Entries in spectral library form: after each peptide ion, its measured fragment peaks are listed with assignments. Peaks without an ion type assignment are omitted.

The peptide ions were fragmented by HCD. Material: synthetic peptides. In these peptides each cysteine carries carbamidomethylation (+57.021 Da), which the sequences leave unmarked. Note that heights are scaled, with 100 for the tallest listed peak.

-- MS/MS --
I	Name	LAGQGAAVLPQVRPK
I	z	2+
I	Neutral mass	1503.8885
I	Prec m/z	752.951
m/z (Th),norm. int.,Annotation
129.103,5,y1-H2O
157.134,6,a2
185.128,14,b2
186.087,5,internal GQ
242.150,16,b3
244.166,4,y2
257.124,7,internal AGQ
299.171,5,internal GAAV
314.146,4,internal AGQG
370.208,10,b4
400.268,8,y3
410.202,7,b5-NH3
427.230,4,b5
470.271,3,a6
480.256,3,b6-H2O
481.240,5,b6-NH3
498.267,4,b6
541.312,4,a7
551.292,5,b7-H2O
552.276,6,b7-NH3
568.353,4,y11^2
569.300,6,b7
632.381,4,y12^2
650.361,3,b8-H2O
651.352,5,b8-NH3
652.372,3,y13-NH3^2
660.891,13,y13^2
668.372,10,b8
696.406,6,y14^2
724.446,100,y6
743.951,6,prec-H2O^2
744.448,7,prec-H2O^2+i
763.444,3,b9-H2O
781.454,5,b9
837.531,53,y7
936.598,43,y8
1007.635,46,y9
1078.676,15,y10
1135.694,41,y11
1320.766,4,y13
How sure: 0.99

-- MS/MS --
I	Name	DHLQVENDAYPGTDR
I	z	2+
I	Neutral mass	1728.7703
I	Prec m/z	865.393
m/z (Th),norm. int.,Annotation
110.071,2,imm. H
175.119,11,y1
225.098,11,a2
235.082,6,b2-H2O
242.149,5,internal LQ
251.151,3,internal HL
253.093,100,b2
290.147,2,y2
338.181,2,a3
341.219,2,internal LQV
348.167,10,b3-H2O
366.177,55,b3
391.195,2,y3
448.216,3,y4
466.244,3,a4
476.225,4,b4-H2O
477.212,2,b4-NH3
494.236,36,b4
528.241,9,y5-NH3
545.267,54,y5
565.309,4,a5
575.292,3,b5-H2O
593.304,17,b5
708.330,10,y6
722.346,6,b6
779.367,29,y7
799.371,2,y14-NH3^2
807.878,7,y14^2
836.394,3,b7
856.384,5,prec-H2O^2
856.881,14,prec-NH3^2
894.399,9,y8
933.398,2,b8-H2O
1008.435,19,y9
1022.450,9,b9
1119.475,4,y10-H2O
1120.461,4,y10-NH3
1137.480,44,y10
1167.511,2,b10-H2O
1168.494,2,b10-NH3
1185.524,9,b10
1219.517,2,y11-NH3
1236.549,41,y11
1346.598,6,y12-H2O
1347.589,16,y12-NH3
1364.604,37,y12
1477.695,31,y13
How sure: 0.99